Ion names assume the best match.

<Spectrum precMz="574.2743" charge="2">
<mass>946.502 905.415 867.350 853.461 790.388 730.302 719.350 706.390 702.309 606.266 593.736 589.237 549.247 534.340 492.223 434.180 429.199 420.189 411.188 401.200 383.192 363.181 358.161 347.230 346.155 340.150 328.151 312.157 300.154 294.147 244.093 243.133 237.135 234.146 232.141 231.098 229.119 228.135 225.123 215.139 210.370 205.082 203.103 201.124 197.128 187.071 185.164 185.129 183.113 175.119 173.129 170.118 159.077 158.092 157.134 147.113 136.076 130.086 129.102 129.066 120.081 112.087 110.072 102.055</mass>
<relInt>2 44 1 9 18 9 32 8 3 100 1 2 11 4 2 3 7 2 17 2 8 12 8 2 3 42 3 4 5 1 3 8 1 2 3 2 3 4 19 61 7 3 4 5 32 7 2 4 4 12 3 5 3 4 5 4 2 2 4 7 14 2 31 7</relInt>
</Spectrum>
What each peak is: y6 = 606.266; a2 = 215.139; y9 = 905.415; b3-H2O = 340.150; y7 = 719.350; b2-H2O = 225.123; y8 = 790.388; b4-H2O = 411.188; y1 = 175.119; y3 = 363.181; y5 = 549.247; b3 = 358.161; b2 = 243.133; b4 = 429.199; internal DA = 187.071; a1 = 102.055; internal IDA = 300.154; internal AL-CO = 157.134; internal ID-CO = 201.124; y1-NH3 = 158.092; internal LGG = 228.135; internal AL = 185.129; internal ID = 229.119; y2 = 232.141; internal DA-CO = 159.077; internal GGE = 244.093; y3-NH3 = 346.155; imm R-NH3 = 112.087; y4 = 492.223; y6-NH3 = 589.237; a4 = 401.200
Suggested sequence: EIDALGGEMGR
Posterior probability: 0.99
Modified residues: none
Formula: C46H78N14O18S
Theoretical neutral mass: 1146.5339 Da
Error: +0.1 ppm
Bonds covered: 9 of 10
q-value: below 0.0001
Protein match: tRNA uridine 5-carboxymethylaminomethyl modification enzyme MnmG (mnmG, P25812)
Position in protein: 63-73
Organism: Bacillus subtilis
Measured neutral mass: 1146.534 Da

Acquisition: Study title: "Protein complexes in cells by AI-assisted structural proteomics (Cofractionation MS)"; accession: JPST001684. The biological source of the sample is Bacillus subtilis subsp. subtilis str. 168. For digestion, trypsin was used. Instrument used: Q Exactive.